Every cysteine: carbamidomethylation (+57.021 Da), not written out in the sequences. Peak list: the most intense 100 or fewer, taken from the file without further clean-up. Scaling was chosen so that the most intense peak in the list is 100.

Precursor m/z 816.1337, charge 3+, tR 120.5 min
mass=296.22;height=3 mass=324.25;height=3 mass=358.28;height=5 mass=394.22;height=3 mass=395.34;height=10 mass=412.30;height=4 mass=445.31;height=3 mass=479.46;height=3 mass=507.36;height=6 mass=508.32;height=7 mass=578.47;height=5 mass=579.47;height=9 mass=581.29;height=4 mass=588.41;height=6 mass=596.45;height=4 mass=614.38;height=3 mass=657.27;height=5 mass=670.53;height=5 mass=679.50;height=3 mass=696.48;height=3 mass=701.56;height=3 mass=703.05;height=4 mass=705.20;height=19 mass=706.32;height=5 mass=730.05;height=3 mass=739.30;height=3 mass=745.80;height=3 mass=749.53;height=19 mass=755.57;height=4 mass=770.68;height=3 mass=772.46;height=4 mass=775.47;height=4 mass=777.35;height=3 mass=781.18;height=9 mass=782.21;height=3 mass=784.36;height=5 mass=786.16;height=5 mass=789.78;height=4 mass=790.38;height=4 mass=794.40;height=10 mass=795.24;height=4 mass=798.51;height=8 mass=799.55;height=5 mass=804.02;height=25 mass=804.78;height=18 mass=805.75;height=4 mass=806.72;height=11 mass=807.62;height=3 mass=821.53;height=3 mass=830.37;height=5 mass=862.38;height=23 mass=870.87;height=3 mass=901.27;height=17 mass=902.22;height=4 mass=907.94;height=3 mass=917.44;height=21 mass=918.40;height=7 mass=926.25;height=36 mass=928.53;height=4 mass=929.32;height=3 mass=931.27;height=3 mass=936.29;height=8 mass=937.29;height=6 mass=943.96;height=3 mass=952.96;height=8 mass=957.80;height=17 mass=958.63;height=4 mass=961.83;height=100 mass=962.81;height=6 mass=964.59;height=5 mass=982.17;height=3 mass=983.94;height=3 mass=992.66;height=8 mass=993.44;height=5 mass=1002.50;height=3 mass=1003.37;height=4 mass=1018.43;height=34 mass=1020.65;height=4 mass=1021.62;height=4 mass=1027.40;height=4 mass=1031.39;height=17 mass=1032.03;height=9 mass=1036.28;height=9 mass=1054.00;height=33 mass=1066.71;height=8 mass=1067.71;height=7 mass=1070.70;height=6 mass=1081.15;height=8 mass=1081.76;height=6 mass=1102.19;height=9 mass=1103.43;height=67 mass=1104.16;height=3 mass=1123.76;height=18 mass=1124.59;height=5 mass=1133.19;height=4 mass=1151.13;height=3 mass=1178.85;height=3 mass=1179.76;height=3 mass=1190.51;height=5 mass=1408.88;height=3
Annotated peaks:
y17++: 961.83
y20++: 1103.43
y16++: 926.25
y18++: 1018.43
y19++: 1054.00
y15++: 862.38
y16-H2O++ or y16-NH3++: 917.44
y12++: 705.20
y8+: 957.80
y7+: 794.40
b4-NH3+: 395.34
b6-NH3+: 579.47
b19-H2O++: 1036.28
b17-H2O++: 936.29
y9+: 1070.70
b5-H2O+: 507.36
y3+: 358.28
y6+: 657.27
y8+ 13C: 958.63
b6+: 596.45
y7+ 13C: 795.24
y13++: 755.57
b4+: 412.30
y12+: 1408.88
y4+: 445.31
b4-H2O+: 394.22
Top hit: QIVALAQVNTPQIIYHVLSPNK (confident, 99%)
Molecular formula: C112H184N30O31
Calculated mass: 2445.3744 Da
Precursor mass error: +2.0 ppm
Bond coverage: 14 of 21
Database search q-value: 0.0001
Species: Staphylococcus aureus

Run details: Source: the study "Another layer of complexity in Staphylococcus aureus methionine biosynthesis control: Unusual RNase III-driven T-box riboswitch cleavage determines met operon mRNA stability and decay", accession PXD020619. Sample species: Staphylococcus aureus subsp. aureus str. Newman. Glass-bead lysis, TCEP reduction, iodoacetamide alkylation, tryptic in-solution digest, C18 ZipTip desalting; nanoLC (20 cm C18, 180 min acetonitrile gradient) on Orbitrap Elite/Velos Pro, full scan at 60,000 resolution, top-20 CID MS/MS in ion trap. Sample details: strain: Newman; material: cells; medium: chemically defined medium without methionine; treatment: methionine addition after methionine deprivation; dose: 10 mM methionine; time: 240 min after methionine addition; method: Orbitrap Elite, label-free. Digestion of the proteins employed trypsin. Dissociation method: CID. Low-resolution MS/MS; allow 0.5 m/z on fragment masses.